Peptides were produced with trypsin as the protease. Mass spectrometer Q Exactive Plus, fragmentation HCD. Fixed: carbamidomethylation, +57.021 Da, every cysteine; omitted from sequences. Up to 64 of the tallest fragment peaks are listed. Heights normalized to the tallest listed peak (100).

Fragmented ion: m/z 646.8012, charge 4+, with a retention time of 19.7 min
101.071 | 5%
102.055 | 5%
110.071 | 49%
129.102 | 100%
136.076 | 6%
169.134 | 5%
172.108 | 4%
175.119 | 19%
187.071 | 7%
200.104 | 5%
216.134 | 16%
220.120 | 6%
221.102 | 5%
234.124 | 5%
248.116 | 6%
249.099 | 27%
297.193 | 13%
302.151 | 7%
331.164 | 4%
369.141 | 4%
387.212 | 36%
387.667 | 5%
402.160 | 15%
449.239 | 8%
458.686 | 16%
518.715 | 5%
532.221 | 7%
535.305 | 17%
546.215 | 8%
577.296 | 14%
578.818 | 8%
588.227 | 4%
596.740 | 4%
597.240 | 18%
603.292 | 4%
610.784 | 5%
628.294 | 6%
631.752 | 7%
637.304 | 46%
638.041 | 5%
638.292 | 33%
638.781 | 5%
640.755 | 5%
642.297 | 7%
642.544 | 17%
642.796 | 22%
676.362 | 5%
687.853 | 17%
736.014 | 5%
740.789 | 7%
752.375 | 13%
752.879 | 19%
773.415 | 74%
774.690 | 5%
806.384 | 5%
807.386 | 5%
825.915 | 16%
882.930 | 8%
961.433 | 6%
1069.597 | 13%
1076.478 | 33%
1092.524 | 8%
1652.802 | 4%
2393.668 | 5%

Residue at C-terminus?
R (arginine).

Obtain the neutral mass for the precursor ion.
Taking the proton mass 1.00728 off the m/z and then multiplying by 4 gives 2583.176 Da.

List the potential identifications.
1. QHNESSHNFESMSPAKPVQHHR | 99%

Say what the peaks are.
175.119 y1, 449.239 y3, 577.296 y4, 676.362 y5, 773.415 y6, 387.212 y6(2+), 1069.597 y9, 535.305 y9(2+), 578.818 y10(2+), 687.853 y12(2+), 752.375 y13(2+), 825.915 y14(2+), 882.930 y15(2+), 248.116 b2-18, 249.099 b2-17, 402.160 b7-17(2+), 458.686 b8-18(2+), 532.221 b9-18(2+), 596.740 b10-18(2+), 597.240 b10-17(2+), 640.755 b11-17(2+), 101.071 a1, 642.297 precursor-18(4+), 642.544 precursor-17(4+), 297.193 int(PAK), 102.055 immonium E, 110.071 immonium H, 642.796 precursor-17(4+) iso1, 752.879 y13(2+) iso1

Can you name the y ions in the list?
y1, y3, y4, y5, y6, y9, y10, y12, y13, y14 and y15.

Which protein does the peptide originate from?
Sclerostin domain-containing protein 1 (SOSTDC1, Q6X4U4), residues 171 to 192.

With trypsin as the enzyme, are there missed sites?
The peptide contains none.

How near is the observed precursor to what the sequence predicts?
The error is -1.1 ppm relative to the theoretical m/z of 646.8019.